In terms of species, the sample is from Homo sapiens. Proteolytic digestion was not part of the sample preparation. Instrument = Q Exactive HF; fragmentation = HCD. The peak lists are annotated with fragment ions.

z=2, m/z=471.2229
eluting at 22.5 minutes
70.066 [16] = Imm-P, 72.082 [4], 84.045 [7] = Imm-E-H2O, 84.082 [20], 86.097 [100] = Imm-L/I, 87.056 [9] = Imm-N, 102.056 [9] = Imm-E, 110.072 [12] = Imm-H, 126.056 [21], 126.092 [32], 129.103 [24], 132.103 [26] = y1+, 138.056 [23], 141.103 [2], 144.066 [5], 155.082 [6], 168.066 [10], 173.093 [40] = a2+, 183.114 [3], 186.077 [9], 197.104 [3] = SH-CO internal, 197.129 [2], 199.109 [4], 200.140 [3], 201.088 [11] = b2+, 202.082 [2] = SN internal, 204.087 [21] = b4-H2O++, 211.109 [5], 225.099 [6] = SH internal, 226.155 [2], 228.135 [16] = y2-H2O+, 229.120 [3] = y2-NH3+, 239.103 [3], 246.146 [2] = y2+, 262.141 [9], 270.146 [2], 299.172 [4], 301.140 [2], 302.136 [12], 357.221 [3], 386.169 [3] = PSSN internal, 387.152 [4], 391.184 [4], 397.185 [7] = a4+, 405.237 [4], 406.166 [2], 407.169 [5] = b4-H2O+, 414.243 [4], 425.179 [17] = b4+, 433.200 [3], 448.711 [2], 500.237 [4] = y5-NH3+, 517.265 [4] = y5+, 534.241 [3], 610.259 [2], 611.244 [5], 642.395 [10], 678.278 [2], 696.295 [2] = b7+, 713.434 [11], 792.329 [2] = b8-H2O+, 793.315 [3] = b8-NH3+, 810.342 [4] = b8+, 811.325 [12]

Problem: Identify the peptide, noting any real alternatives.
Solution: AESHPSSNL [secure]

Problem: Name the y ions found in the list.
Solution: y1, y2 and y5.

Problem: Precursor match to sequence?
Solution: Compared with the calculated m/z (471.2198), the error amounts to +6.6 ppm.

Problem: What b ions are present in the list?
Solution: b2, b4, b7 and b8.

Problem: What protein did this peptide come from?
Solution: AP-1 complex subunit beta-1 (AP1B1, Q10567), residues 188 to 196.